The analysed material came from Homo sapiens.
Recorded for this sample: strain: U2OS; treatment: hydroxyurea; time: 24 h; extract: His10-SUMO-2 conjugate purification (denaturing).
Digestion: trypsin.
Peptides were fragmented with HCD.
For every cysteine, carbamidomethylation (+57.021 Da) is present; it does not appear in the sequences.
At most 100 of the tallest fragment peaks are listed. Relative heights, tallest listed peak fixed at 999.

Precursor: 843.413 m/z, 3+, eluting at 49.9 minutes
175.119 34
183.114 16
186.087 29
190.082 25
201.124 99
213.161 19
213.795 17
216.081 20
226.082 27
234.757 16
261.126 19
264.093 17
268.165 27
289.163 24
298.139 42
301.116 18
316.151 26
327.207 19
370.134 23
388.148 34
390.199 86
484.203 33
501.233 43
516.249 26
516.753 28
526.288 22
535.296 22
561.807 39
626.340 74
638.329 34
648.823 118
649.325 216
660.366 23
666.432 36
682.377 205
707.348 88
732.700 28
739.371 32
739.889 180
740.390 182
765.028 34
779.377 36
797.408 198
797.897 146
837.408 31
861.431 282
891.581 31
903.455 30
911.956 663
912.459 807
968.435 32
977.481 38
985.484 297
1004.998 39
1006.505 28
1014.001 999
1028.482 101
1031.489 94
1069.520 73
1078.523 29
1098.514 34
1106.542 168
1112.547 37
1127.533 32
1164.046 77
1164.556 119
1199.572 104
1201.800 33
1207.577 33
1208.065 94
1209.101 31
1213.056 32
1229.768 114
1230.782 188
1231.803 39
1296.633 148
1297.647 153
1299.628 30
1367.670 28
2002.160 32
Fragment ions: y1 at 175.12 | y6 at 638.33 | y7 at 739.37 | y10^2 at 526.29 | y11^2 at 561.81 | y13^2 at 682.38 | y14^2 at 739.89 | y15^2 at 797.41 | y16^2 at 861.43 | y17^2 at 911.96 | y18^2 at 985.48 | y19^2 at 1014.00 | y21^2 at 1106.54 | y22^2 at 1164.05 | y23^2 at 1207.58 | b2 at 201.12 | b3 at 316.15 | b5 at 501.23 | y17-17^2 at 903.46 | y19-18^2 at 1005.00 | y20-17^2 at 1069.52 | b2-18 at 183.11 | b3-18 at 298.14 | b5-17 at 484.20 | precursor-17^3 at 837.41 | GQ internal at 186.09 | DGQ internal at 301.12 | SDGQ internal at 388.15 | y14^2 isotope at 740.39 | y17^2 isotope at 912.46 | y22^2 isotope at 1164.56
Possible sequences:
1. LSDGQGFTQDDIQAGRVTYGATAR isolated at M+1 | 90%
Modified residues: none | Chemical formula: C106H167N33O39 | Theoretical neutral mass: 2526.2099 Da | Intensity explained: 64% | Source protein: Chondroitin sulfate proteoglycan 4 (CSPG4, Q6UVK1) | Protein positions: 841-864 | Neutral mass: 2527.217 Da (M+1 peak) | Order not fixed by the main ion series: G4-Q5, I12-Q13, G15-V17, Y19-A23
Probable co-eluting peptide: RIPVLSPKPAVAPPAPPSSSQLCR, 3+, precursor 842.48. Ions: b6 at 666.43 | b8 at 891.58 | y9 at 1031.49 | b12 at 1229.77 | y12 at 1296.63 | y13 at 1367.67